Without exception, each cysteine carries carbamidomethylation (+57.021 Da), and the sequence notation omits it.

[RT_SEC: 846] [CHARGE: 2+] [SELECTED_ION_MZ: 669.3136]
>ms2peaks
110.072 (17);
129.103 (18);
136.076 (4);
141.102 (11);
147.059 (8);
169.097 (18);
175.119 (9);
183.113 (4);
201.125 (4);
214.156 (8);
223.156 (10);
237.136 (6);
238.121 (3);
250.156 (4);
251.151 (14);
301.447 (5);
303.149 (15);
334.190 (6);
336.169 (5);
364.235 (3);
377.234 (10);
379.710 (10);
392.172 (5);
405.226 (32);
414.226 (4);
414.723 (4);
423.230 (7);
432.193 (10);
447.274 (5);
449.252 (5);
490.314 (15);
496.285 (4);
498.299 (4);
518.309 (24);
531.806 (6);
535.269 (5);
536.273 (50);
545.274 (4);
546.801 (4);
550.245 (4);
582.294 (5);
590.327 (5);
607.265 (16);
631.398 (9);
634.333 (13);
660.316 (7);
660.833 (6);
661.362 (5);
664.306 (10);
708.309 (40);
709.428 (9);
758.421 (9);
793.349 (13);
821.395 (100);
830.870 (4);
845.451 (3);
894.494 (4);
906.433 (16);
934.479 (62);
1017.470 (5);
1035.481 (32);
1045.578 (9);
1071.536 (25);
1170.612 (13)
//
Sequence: [Carbamyl]-MKELEESICR (fair)
Peak identities: 1035.481 is y8, 906.433 is y7, 303.149 is b2, 793.349 is y6, 664.306 is y5, 432.193 is b3, 175.119 is y1, 147.059 is a1, 660.316 is parent-H2O++, 582.294 is y9++, 535.269 is y4, 1017.470 is y8-H2O, 545.274 is b4

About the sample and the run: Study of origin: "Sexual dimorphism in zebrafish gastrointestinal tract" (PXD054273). The sample analysed here came from Danio rerio. The sample: material: gastrointestinal tract. Digest: trypsin. Spectra from Q Exactive HF, fragmentation method HCD.